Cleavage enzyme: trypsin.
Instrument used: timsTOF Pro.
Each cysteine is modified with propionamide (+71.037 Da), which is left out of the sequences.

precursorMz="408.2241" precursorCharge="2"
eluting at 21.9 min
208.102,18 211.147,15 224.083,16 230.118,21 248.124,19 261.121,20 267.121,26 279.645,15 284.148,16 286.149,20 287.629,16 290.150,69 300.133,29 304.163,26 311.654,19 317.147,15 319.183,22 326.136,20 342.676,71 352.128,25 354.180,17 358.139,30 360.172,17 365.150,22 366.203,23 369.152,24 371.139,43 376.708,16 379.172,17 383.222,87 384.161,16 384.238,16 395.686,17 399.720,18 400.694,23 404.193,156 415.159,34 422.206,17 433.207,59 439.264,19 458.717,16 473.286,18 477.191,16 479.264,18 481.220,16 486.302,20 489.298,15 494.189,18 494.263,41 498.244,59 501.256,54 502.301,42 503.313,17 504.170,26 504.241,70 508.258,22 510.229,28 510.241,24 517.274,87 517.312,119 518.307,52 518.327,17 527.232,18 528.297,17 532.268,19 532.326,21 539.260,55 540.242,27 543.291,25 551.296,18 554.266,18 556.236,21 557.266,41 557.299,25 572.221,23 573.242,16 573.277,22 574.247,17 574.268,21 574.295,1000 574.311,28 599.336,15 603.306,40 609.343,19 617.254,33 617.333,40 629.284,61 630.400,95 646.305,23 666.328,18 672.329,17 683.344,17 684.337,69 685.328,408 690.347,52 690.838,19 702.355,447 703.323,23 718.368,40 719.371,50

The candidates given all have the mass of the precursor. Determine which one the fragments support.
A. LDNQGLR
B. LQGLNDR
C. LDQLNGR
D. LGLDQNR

Result: B, LQGLNDR.

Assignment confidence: very high, 99%
Peak identities:
- y2, 290.150
- y6-H2O++, 342.676
- y3, 404.193
- y4, 517.274
- y5-NH3, 557.266
- y5, 574.295
- y6-H2O, 684.337
- y6-NH3, 685.328
- y6, 702.355